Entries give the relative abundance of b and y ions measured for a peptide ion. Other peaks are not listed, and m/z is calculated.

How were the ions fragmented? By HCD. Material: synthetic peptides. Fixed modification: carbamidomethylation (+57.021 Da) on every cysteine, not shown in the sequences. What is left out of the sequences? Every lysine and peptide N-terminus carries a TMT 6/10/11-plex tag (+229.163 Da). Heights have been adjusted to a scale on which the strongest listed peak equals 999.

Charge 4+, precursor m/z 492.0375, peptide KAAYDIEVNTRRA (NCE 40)
```text
  (246.156;40) y2
  (252.156;20) y4++
  (294.218;50) b1++
  (309.178;20) y5++
  (329.736;60) b2++
  (358.712;190) y6++
  (365.255;120) b3++
  (423.233;10) y7++
  (446.786;100) b4++
  (479.775;200) y8++
  (504.300;999) b5++
  (537.289;10) y9++
  (560.842;130) b6++
  (573.998;20) b11+++
  (617.348;10) y5
  (618.820;20) y10++
  (625.363;150) b7++
  (654.339;30) y11++
  (689.857;20) y12++
  (716.416;10) y6
  (1007.593;20) b5
```

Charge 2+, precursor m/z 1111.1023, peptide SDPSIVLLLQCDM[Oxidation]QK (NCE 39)
```text
  (317.202;100) b1
  (376.276;150) y1
  (432.229;999) b2
  (504.334;90) y2
  (529.282;20) b3
  (616.314;140) b4
  (651.370;50) y3
  (729.398;230) b5
  (766.397;10) y4
  (828.466;230) b6
  (926.427;20) y5
  (941.551;220) b7
  (1054.635;120) b8
  (1280.654;20) y8
  (1295.777;10) b10
  (1570.835;20) b12
```

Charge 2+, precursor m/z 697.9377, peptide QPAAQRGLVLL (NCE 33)
```text
  (245.186;80) y2
  (358.229;999) b1
  (441.261;120) b6++
  (455.282;10) b2
  (469.772;20) b7++
  (519.327;20) y10++
  (526.319;110) b3
  (575.848;300) b9++
  (597.356;40) b4
  (632.390;410) b10++
  (725.414;40) b5
  (798.520;20) y7
  (869.557;30) y8
  (940.594;20) y9
  (1037.647;789) y10
  (1051.621;10) b8
  (1150.689;20) b9
```

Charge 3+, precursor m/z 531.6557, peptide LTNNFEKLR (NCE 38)
```text
  (175.119;999) y1
  (288.203;80) y2
  (323.234;260) y3++
  (343.254;460) b1
  (387.755;40) y4++
  (444.302;230) b2
  (461.290;40) y5++
  (518.311;90) y6++
  (558.345;460) b3
  (575.333;160) y7++
  (625.856;579) y8++
  (653.382;539) b7++
  (672.388;519) b4
  (709.924;599) b8++
  (774.503;60) y4
  (819.456;70) b5
  (921.572;40) y5
  (948.499;130) b6
  (1035.615;40) y6
  (1149.658;50) y7
  (1250.705;40) y8
```

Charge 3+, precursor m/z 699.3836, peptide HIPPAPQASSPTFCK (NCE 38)
```text
  (240.660;30) b2++
  (268.657;10) y2++
  (289.187;190) b3++
  (337.713;20) b4++
  (342.191;20) y3++
  (367.229;470) b1
  (373.232;160) b5++
  (376.276;230) y1
  (421.758;40) b6++
  (441.241;80) y5++
  (480.313;999) b2
  (485.787;130) b7++
  (521.306;40) b8++
  (536.306;260) y2
  (577.366;30) b3
  (683.375;170) y3
  (745.456;280) b5
  (784.422;100) y4
  (881.475;310) y5
  (968.507;60) y6
  (1055.539;60) y7
  (1126.576;40) y8
```

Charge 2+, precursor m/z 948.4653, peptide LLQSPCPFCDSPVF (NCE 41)
```text
  (166.086;40) y1
  (265.155;130) y2
  (343.254;609) b1
  (362.207;210) y3
  (449.239;20) y4
  (456.338;619) b2
  (584.397;999) b3
  (671.429;949) b4
  (768.482;40) b5
  (928.512;729) b6
  (1172.634;90) b8
  (1447.691;90) b10
  (1534.723;10) b11
```

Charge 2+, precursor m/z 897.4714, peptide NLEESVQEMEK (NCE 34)
```text
  (344.213;979) b1
  (376.276;999) y1
  (457.297;549) b2
  (505.318;420) y2
  (586.340;749) b3
  (636.359;569) y3
  (715.382;579) b4
  (765.401;330) y4
  (802.414;490) b5
  (893.460;460) y5
  (901.483;350) b6
  (992.528;160) y6
  (1029.541;230) b7
  (1079.560;330) y7
  (1158.584;240) b8
  (1208.603;220) y8
  (1289.625;90) b9
  (1337.646;150) y9
  (1418.667;110) b10
  (1450.730;90) y10
```

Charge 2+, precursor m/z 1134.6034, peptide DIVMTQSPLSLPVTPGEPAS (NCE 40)
```text
  (177.087;90) y2
  (274.140;999) y3
  (345.197;500) b1
  (403.182;30) y4
  (458.281;629) b2
  (557.257;360) y6
  (557.350;819) b3
  (658.304;80) y7
  (688.390;609) b4
  (789.438;360) b5
  (917.496;390) b6
  (1004.528;460) b7
  (1101.581;30) b8
  (1214.665;60) b9
  (1301.697;40) b10
```